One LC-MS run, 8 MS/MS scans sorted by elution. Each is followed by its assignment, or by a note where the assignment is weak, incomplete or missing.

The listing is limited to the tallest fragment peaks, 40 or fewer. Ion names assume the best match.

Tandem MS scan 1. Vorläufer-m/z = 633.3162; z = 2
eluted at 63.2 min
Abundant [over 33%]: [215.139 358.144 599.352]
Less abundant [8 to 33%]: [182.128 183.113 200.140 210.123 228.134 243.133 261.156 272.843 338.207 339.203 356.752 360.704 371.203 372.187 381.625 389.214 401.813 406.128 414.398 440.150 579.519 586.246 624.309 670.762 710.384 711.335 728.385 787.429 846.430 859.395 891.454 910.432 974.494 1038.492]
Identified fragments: y_2+ +NK 261.156, y_3+ +Q 389.214, y_5+ +PL 599.352, y_7+ +YE 891.454, y_8+ +M[+15.9949] 1038.492, b_2+ +QV 228.134, y_3-H2O+ 371.203, y_3-NH3+ 372.187, y_6-H2O+ 710.384, y_8-CH4SO+ 974.494, b_2-H2O+ 210.123, b_3-NH3+ 358.144, b_7-H2O+ 859.395, a_2+ 200.140, parent-H2O++ 624.309, internal-PLQ 339.203, internal-M[+15.9949]YE 440.150
Best hit: QVM[+15.9949]YEPLQNK (near certain, 99%)
Residues the ladder does not order: Q1-V2, Y4-E5, P6-L7, N9-K10

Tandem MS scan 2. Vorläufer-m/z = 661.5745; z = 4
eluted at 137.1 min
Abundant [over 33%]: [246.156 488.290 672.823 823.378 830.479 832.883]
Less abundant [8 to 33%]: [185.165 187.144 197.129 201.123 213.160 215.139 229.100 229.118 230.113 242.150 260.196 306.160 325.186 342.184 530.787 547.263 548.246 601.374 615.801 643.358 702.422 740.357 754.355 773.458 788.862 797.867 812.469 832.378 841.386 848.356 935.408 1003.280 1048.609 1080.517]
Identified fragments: y_2+ +IK 260.196, y_4+ +PM 488.290, y_5+ +I 601.374, y_6+ +T 702.422, y_7+ +A 773.458, y_8+ +G 830.479, b_10++ 615.801, b_12++ +GG 672.823, b_13++ +Y 754.355, b_14++ +S 797.867, b_15++ +S 841.386, b_17++ +MG 935.408, y_8-H2O+ 812.469, b_14-H2O++ 788.862, b_15-H2O++ 832.378, internal-TI-CO 187.144, internal-TI-H2O 197.129, internal-VT 201.123, internal-TI 215.139, internal-PM 229.100, internal-GAT 230.113, internal-IPM 342.184, b_15-H2O++ iso1 832.883
Best hit: KVTM[+15.9949]QNLFHDGGYSSMGATIPMIK picked at isotope +1 (near certain, 98%)
Residues the ladder does not order: K1-D10, P21-M22, I23-K24

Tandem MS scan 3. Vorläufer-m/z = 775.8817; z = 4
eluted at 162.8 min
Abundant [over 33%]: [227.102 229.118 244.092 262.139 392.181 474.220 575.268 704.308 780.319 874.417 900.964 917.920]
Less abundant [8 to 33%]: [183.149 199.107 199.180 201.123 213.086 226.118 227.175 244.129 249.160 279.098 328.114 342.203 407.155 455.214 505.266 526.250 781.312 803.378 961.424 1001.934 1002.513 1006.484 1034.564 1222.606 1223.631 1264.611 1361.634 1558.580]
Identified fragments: y_2+ +DK 262.139, y_4+ +PD 474.220, y_5+ +T 575.268, y_6+ +E 704.308, y_7+ +V 803.378, y_8+ +A 874.417, y_9+ +K 1002.513, y_11+ +FD 1264.611, y_17++ 917.920, b_2+ +QD 244.092, b_3+ +Y 407.155, y_2-H2O+ 244.129, y_12-H2O+ 1361.634, b_6-H2O+ 780.319, b_6-NH3+ 781.312, b_8-H2O+ 1006.484, internal-TP 199.107, internal-LL-CO 199.180, internal-DL-CO 201.123, internal-PD 213.086, internal-LL 227.175, internal-DL 229.118, internal-DY 279.098, internal-PDD 328.114, internal-DLL 342.203, internal-DYL 392.181, internal-LYDL 505.266
Best hit: QDYLYDLLLKPDGSVDFDKAVETPDDK picked at isotope +1 (very likely, 90%)
Residues the ladder does not order: Q1-D2, L4-K10, P11-D16, F17-D18, P24-D25, D26-K27

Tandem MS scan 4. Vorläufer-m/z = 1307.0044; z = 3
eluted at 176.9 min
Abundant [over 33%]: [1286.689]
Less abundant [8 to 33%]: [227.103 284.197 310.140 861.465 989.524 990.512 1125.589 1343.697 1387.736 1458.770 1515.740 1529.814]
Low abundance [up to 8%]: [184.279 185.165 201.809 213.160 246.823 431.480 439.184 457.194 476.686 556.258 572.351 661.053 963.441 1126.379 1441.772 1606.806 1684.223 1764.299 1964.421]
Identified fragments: y_6+ 572.351, y_9+ +TGM 861.465, y_10+ +Q 989.524, y_13+ +PTV 1286.689, y_14+ +T 1387.736, y_15+ +A 1458.770, y_16+ +A 1529.814, b_2+ +IV 213.160, b_3+ +A 284.197, b_11+ 1125.589, b_14+ +QFD 1515.740, a_2+ 185.165, internal-PE 227.103, internal-PETE 457.194, internal-PETEV 556.258
Best hit: IVAITDNNGNLQFDPETEVFAVAATPTVQTGMAGVGLR picked at isotope +2 (very likely, 90%)
Residues the ladder does not order: I1-V2, I4-L11, Q12-D14, P15-V22, P26-V28, T30-M32, A33-R38

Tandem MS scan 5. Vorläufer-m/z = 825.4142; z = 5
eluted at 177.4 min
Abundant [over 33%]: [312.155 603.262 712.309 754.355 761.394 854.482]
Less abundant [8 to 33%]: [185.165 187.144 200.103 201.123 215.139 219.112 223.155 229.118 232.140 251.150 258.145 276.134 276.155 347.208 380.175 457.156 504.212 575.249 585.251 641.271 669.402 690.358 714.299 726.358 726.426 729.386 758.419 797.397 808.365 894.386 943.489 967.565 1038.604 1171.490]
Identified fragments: y_2+ +EK 276.155, y_5+ +PDD 603.262, y_7+ +YQ 894.386, y_10+ +GGY 1171.490, b_2+ +FA 219.112, b_3+ +G 276.134, b_8+ 758.419, b_14++ 729.386, y_2-H2O+ 258.145, y_5-H2O+ 585.251, y_6-NH3+ 714.299, internal-PVD 312.155, internal-PDDE 457.156, internal-YQPD 504.212
Best hit: FAGVAQALAEKEELINAELIAAQGSPVDIGGYYQPDDEK picked at isotope +3 (toss-up, 40%); alternatively FAGVAQALAEKEELIN[+0.9840]AELIAAQGSPVDIGGYYQPDDEK picked at isotope +2 (long shot, 20%)

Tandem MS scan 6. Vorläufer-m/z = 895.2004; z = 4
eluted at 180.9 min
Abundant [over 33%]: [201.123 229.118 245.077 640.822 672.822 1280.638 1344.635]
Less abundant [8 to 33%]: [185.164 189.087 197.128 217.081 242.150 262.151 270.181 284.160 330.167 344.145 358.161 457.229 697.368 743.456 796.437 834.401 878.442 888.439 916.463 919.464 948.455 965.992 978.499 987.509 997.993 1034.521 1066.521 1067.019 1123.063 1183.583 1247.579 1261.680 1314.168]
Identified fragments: y_10+ 1247.579, y_11+ +P 1344.635, y_11++ 672.822, y_14++ +VSH 834.401, y_16++ +ID 948.455, y_17++ +V 997.993, y_18++ +H 1066.521, y_19++ +L 1123.063, b_2+ +ST 189.087, y_10-CH4SO+ 1183.583, y_11-CH4SO+ 1280.638, y_11-CH4SO++ 640.822, y_16-CH4SO++ 916.463, y_17-CH4SO++ 965.992, y_18-CH4SO++ 1034.521, b_3-H2O+ 284.160, internal-TLD 330.167, internal-DEV 344.145, internal-LDE 358.161, internal-LDEV 457.229, y_18++ iso1 1067.019
Best hit: STLDEVLQADFLLHVIDVSHPGFEEHM[+15.9949]QVVR picked at isotope +1 (very likely, 85%)
Residues the ladder does not order: S1-T2, L3-L12, I16-D17, V18-H20, G22-R31

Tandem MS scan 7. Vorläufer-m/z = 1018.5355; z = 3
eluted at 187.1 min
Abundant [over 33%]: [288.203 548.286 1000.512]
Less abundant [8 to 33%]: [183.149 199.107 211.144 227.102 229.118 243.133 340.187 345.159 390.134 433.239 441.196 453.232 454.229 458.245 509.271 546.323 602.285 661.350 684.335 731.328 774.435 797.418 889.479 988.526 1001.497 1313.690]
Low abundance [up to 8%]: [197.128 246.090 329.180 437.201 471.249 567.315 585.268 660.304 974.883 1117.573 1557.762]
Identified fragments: y_4+ 433.239, y_5+ +L 546.323, y_6+ +D 661.350, y_7+ +I 774.435, y_9+ +DV 988.526, y_10+ +E 1117.573, y_12+ +PV 1313.690, y_14+ +DE 1557.762, b_2+ +LP 211.144, b_3+ +E 340.187, b_5+ +LN 567.315, b_7+ +MV 797.418, y_3-NH3+ 329.180, a_2+ 183.149, internal-NMV 345.159, internal-DEPV 441.196, internal-PELN 454.229, internal-LNMV 458.245, internal-PELNM 585.268, internal-PELNMV 684.335
Best hit: LPELNMVIVMNKLDEPVEDVIDLSQAK picked at isotope +1 (very likely, 85%); alternatively LPELNMVIVMN[+0.9840]KLDEPVEDVIDLSQAK (long shot, 5%)
Residues the ladder does not order: L1-P2, L4-N5, M6-V7, I8-L13, D14-E15, P16-V17, D19-V20, S24-K27

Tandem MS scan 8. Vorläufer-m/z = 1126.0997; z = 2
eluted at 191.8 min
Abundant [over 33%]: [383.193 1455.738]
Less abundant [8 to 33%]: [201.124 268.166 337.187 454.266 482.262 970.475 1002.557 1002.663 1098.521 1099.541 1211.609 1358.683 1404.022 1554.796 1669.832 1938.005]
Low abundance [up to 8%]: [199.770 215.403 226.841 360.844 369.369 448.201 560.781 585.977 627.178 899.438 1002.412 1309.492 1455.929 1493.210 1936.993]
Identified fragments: y_7+ 899.438, y_8+ +A 970.475, y_9+ +Q 1098.521, y_10+ +L 1211.609, y_11+ +F 1358.683, y_12+ +P 1455.738, y_13+ +V 1554.796, y_14+ +D 1669.832, y_17+ +PGL 1936.993, b_2+ +SI 201.124, internal-LPG 268.166, internal-PGLD 383.193, internal-PGLDV 482.262, y_17+ iso1 1938.005
Best hit: SILPGLDVPFLQAFNTFQSR picked at isotope +1 (near certain, 99%)
Residues the ladder does not order: S1-I2, P4-L6, F14-R20

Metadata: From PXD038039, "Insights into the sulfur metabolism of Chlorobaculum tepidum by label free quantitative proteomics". The sample originates from Chlorobaculum tepidum TLS. The sample: material: whole cell lysate; time: 20 hours post incubation. The digesting enzyme was trypsin. Fragmentation technique: HCD.